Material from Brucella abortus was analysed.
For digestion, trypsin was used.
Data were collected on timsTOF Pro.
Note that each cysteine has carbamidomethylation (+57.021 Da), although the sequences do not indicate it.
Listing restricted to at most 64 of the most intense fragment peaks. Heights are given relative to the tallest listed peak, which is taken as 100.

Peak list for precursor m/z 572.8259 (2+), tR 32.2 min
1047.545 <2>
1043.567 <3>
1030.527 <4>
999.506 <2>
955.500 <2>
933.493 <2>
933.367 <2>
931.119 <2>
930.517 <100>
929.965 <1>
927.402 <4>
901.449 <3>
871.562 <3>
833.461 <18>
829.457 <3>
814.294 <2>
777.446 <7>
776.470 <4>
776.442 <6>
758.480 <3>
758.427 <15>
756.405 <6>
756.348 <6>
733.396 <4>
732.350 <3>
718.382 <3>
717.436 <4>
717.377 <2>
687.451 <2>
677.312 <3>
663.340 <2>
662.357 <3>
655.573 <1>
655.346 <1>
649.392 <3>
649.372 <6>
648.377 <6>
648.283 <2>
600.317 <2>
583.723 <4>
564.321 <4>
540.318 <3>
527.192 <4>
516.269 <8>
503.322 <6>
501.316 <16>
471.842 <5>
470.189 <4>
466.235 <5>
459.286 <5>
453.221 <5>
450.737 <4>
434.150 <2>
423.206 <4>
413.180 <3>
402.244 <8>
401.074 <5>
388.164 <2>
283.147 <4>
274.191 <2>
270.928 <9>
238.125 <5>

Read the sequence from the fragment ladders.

Precursor m/z 572.8259 at 2+ works out to 1143.637 Da neutral mass.

y fragments, read from the C-terminus, starting with one water and one proton (19.018):
y2 274.191: +255.173 = maybe R + V; order not shown
y3 402.244: +128.053 = Q
y4 501.316: +99.072 = V
y5 648.377: +147.061 = F
y6 776.442: +128.065 = Q
y7 833.461: +57.019 = G
y8 930.517: +97.056 = P
Last y ion to whole peptide (MH+): 214.13 = maybe L/I + T; order not shown

Result: <gap 214.13>PGQFVQ<gap 255.173>, incomplete where a mass is shown.

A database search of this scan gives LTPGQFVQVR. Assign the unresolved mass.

LT weighs 214.132, for the gap of 214.13.
VR weighs 255.170, for the gap of 255.173.
Its calculated mass is 1143.640 Da, and the precursor gives 1143.637.

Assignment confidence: confident
Explained peaks: 274.19 [y2] | 402.24 [y3] | 501.32 [y4] | 564.32 [precursor-NH3^2+] | 648.38 [y5] | 776.44 [y6] | 833.46 [y7] | 930.52 [y8]